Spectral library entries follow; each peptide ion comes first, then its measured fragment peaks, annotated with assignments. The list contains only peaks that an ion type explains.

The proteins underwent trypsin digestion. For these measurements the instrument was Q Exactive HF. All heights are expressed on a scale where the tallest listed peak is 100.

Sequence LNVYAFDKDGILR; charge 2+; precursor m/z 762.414
• 120.081 / 87% = Imm-F
• 136.075 / 72% = Imm-Y
• 175.119 / 76% = y1
• 228.134 / 100% = b2
• 327.203 / 28% = b3
• 458.308 / 31% = y4
• 816.461 / 18% = y7
• 963.527 / 29% = y8
• 1034.562 / 35% = y9
• 1197.619 / 32% = y10
Certainty: very strong, 99%

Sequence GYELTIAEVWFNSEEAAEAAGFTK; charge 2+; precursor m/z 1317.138
• 120.081 / 100% = Imm-F
• 129.102 / 73% = y1-H2O
• 130.087 / 23% = y1-NH3
• 136.076 / 85% = Imm-Y
• 147.113 / 50% = y1
• 159.092 / 21% = Imm-W
• 185.129 / 26% = internal IA
• 187.144 / 31% = internal LT-CO
• 193.097 / 38% = a2
• 197.128 / 34% = internal LT-H2O
• 201.088 / 22% = internal AE
• 201.123 / 39% = internal EV-CO
• 215.139 / 60% = internal LT
• 221.092 / 40% = b2
• 229.117 / 32% = internal EV
• 243.133 / 27% = internal EL
• 248.161 / 24% = y2
• 300.155 / 21% = internal AEV
• 350.135 / 50% = b3
• 452.250 / 42% = y4
• 463.222 / 26% = b4
• 523.290 / 32% = y5
• 546.256 / 52% = b5-H2O
• 564.271 / 31% = b5
• 594.327 / 44% = y6
• 659.349 / 25% = b6-H2O
• 723.372 / 32% = y7
• 730.381 / 24% = b7-H2O
• 794.407 / 31% = y8
• 859.417 / 23% = b8-H2O
• 865.451 / 28% = y9
• 1210.572 / 26% = y12
• 1324.598 / 30% = y13
• 1471.667 / 34% = y14
• 1657.751 / 48% = y15
Certainty: strong, 90%